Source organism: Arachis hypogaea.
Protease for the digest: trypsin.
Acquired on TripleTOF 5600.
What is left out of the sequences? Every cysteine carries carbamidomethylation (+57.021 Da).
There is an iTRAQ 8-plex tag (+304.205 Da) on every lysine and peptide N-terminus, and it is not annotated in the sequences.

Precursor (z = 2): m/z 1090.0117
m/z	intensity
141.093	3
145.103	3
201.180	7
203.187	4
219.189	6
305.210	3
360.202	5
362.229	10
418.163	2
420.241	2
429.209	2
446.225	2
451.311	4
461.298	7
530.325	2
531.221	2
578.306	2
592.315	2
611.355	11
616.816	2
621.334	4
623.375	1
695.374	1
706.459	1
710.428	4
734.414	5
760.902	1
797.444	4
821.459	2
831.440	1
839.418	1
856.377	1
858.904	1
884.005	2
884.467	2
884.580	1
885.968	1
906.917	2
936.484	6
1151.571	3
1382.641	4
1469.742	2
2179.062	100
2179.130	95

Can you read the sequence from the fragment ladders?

A neutral mass of 2178.009 Da follows from the precursor at m/z 1090.0117 with charge 2+.

From the C-terminus, the y series, with water plus one proton (19.018) as its origin:
y1 451.311: +432.293 = K(+304.21)
y2 611.355: +160.044 = C(+57.02)
y3 710.428: +99.073 = V
y4 797.444: +87.016 = S
Step from the last y ion to MH+: 1381.57 = a gap, left open

We read the b series from the N-terminus, starting from a proton (1.007):
b1 362.229: +361.222 = G with the terminal +304.21
b2 461.298: +99.069 = V
b3 621.334: +160.036 = C(+57.02)
b4 734.414: +113.080 = L/I
b5 821.459: +87.045 = S
b6 936.484: +115.025 = D
b8 1151.571: +215.087 = a gap (could be N + T, or Q + S, in either order)
b10 1382.641: +231.070 = a gap (could be A + C(+57.02), in either order)

So far the sequence reads GVCLSD<215.087><231.070>SVCK, with masses in place of the unread parts. Mass does not tell L from I, so L stands for either.

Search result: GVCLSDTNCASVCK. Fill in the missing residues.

TN weighs 215.091, for the gap of 215.087.
C[Carbamidomethyl]A weighs 231.068, for the gap of 231.070.
The whole peptide comes to 2178.069 Da, against 2178.009 measured.

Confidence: 99%
Matched peaks: y1+ +K (451.311), y2+ +C (611.355), y3+ +V (710.428), y4+ +S (797.444), b1+ +G (362.229), b2+ +V (461.298), b3+ +C (621.334), b4+ +L (734.414), b5+ +S (821.459), b6+ +D (936.484), b8+ +TN (1151.571), b10+ +CA (1382.641)